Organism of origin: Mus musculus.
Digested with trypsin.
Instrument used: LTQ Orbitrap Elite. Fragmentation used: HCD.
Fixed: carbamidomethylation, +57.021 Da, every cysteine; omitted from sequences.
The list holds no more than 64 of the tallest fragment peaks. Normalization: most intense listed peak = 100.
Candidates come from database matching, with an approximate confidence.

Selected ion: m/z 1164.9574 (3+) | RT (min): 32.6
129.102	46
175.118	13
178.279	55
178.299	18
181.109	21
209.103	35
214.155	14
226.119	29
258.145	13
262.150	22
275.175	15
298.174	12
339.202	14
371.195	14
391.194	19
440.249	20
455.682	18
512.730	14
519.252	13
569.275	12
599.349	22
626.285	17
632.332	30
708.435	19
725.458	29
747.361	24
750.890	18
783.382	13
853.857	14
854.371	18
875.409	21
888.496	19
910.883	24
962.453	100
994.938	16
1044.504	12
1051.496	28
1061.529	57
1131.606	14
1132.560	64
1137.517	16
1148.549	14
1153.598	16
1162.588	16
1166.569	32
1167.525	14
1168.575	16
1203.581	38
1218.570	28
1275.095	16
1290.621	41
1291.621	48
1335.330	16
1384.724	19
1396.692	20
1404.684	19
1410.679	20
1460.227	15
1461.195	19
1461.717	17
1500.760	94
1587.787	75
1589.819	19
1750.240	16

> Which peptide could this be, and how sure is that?
QLELKLPTPQLSLEDSISPLSAAVSQDIQESR
Confidence in the match: very strong

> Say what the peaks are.
175.118 y1, 214.155 a2, 226.119 int. PQ, 258.145 int. AVS, 262.150 y2, 298.174 b5-NH3 2+, 339.202 int. PQL, 371.195 b3, 391.194 y3, 440.249 int. TPQL, 519.252 y4, 632.332 y5, 708.435 b6-NH3, 725.458 b6, 747.361 y6, 750.890 y14 2+, 875.409 y7, 962.453 y8, 1044.504 y9-NH3, 1061.529 y9, 1132.560 y10, 1203.581 y11, 1290.621 y12, 1291.621 y12 M+1, 1384.724 y26 2+, 1500.760 y14, 1587.787 y15

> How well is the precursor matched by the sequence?
We calculate m/z 1164.9526, so the error is +4.1 ppm.

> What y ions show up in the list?
y1, y2, y3, y4, y5, y6, y7, y8, y9, y10, y11, y12, y14, y15 and y26.